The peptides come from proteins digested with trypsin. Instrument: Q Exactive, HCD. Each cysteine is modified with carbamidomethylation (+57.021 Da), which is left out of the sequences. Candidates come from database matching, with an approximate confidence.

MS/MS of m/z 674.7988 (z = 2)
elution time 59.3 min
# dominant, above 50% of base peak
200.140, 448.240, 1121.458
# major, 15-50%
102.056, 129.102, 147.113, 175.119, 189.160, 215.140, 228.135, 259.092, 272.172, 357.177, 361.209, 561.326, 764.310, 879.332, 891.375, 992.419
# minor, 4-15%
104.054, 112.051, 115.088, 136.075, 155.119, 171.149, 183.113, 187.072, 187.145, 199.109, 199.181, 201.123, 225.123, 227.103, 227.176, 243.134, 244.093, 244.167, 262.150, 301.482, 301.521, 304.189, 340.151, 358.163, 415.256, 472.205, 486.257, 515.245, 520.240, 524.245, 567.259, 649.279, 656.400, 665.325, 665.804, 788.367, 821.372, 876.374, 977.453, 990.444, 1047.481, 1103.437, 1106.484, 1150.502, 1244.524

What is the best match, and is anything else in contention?
NIEIDDEEESR (99%)

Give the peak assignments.
Imm-E = 102.056; y1 = 175.119; a2 = 200.140; internal IE-CO = 215.140; internal IE-H2O = 225.123; b2 = 228.135; internal IE = 243.134; internal EE = 259.092; y2 = 262.150; b3-NH3 = 340.151; b3 = 357.177; internal EID = 358.163; y4 = 520.240; y5 = 649.279; y6 = 764.310; y7 = 879.332; y8 = 992.419; y9 = 1121.458

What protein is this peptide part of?
Protein SDA1 (SDAD1, A0A8V0XLN0, Gallus gallus), residues 622 to 632.

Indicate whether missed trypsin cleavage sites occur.
Count: 0.

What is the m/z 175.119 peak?
Identity of m/z 175.119: y1 - the last residue (R), charge 1+.

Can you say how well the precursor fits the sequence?
The deviation from the calculated m/z of 674.7968 is +3.0 ppm.